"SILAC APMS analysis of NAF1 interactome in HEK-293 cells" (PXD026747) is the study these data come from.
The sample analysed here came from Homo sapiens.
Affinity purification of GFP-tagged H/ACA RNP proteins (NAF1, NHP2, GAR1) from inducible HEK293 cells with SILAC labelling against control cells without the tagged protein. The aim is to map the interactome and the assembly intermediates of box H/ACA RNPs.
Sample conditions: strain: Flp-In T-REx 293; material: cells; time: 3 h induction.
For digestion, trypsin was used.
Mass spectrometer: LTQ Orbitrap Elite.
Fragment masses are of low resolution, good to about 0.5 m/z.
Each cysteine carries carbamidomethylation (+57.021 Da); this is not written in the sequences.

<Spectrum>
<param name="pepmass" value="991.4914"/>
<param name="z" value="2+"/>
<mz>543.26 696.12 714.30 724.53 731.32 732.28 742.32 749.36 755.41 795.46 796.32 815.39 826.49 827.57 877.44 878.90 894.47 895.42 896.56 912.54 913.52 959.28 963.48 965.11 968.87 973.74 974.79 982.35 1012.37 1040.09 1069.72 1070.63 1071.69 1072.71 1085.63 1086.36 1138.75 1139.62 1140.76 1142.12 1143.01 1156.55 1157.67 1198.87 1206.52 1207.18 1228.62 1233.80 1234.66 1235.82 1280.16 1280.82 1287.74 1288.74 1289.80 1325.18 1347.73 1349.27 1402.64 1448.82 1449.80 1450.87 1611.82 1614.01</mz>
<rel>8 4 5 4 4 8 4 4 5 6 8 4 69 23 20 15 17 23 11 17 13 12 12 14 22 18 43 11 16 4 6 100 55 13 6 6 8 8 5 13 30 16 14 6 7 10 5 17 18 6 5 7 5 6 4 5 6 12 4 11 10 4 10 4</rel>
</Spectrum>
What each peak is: y4 543.26 | b7-H2O 731.32 | b7-NH3 732.28 | b7 749.36 | y7 826.49 | y7 isotope 827.57 | b8-H2O 894.47 | b8-NH3 895.42 | b8-NH3 isotope 896.56 | b8 912.54 | b8 isotope 913.52 | y8 973.74 | y9 1070.63 | y9 isotope 1071.69 | b10-H2O 1138.75 | b10 1156.55 | b10 isotope 1157.67 | y10 1233.80 | y11 1347.73 | y12 1448.82 | y12 isotope 1449.80 | y13 1611.82
First choice: AVTVYTNYPFPGETFNR(+6.02) (99%)
Theoretical neutral mass: 1980.9677 Da | Explained intensity: 53% | Bond coverage: 8 of 16 | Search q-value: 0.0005 | Protein match: Glycogen debranching enzyme (AGL, P35573) | Measured neutral mass: 1980.968 Da | Stretches of unproven order: A1-V4, P11-E13, T14-R17